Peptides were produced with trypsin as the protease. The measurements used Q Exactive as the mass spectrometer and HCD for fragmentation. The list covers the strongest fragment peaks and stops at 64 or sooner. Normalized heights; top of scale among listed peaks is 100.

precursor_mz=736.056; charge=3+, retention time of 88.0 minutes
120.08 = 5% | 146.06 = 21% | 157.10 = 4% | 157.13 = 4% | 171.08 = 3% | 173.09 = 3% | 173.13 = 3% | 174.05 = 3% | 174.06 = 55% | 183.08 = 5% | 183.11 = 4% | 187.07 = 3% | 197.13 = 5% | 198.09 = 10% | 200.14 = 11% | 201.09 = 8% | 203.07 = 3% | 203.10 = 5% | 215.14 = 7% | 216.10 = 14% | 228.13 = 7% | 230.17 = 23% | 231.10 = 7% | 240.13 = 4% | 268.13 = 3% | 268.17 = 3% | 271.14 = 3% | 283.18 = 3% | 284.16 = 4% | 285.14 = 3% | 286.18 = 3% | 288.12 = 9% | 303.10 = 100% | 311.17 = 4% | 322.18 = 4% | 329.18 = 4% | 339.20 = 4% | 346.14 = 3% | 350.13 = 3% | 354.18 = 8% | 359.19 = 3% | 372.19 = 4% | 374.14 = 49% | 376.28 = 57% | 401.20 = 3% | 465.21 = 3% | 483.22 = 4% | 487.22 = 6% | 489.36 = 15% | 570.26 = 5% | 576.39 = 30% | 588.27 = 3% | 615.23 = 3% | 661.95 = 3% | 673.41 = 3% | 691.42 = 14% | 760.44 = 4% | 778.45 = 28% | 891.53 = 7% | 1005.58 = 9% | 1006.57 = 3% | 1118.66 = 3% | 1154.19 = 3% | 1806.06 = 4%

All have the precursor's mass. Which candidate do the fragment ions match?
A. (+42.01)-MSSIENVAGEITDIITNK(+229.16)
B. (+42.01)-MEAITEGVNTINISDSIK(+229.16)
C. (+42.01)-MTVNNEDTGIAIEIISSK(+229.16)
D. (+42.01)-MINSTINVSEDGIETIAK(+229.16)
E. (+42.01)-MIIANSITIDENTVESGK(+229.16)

Pick B, (+42.01)-MEAITEGVNTINISDSIK(+229.16). The matched b and y ions number 2 for A, 13 for B, 2 for C, 2 for D and 2 for E.

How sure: 0.99
Peak identities: a1 (146.06), int GV (157.10), int EA-CO (173.09), b1 (174.06), int EA-H2O (183.08), int EG (187.07), int IT-H2O (197.13), int NT-H2O (198.09), int IN-CO (200.14), int EA (201.09), int SD (203.07), int TE-CO (203.10), int IT (215.14), int NT (216.10), int IN (228.13), tag ion (230.17), int TE (231.10), int AIT-H2O (268.17), int GVN (271.14), int AIT (286.18), int TEG (288.12), b2 (303.10), int NTI-H2O (311.17), int NTI (329.18), a3 (346.14), int GVNT (372.19), b3 (374.14), y1 (376.28), int ITEG (401.20), b4 (487.22), y2 (489.36), b5-H2O (570.26), y3 (576.39), b5 (588.27), y4-H2O (673.41), y4 (691.42), y5-H2O (760.44), y5 (778.45), y6 (891.53), y7 (1005.58), y8 (1118.66)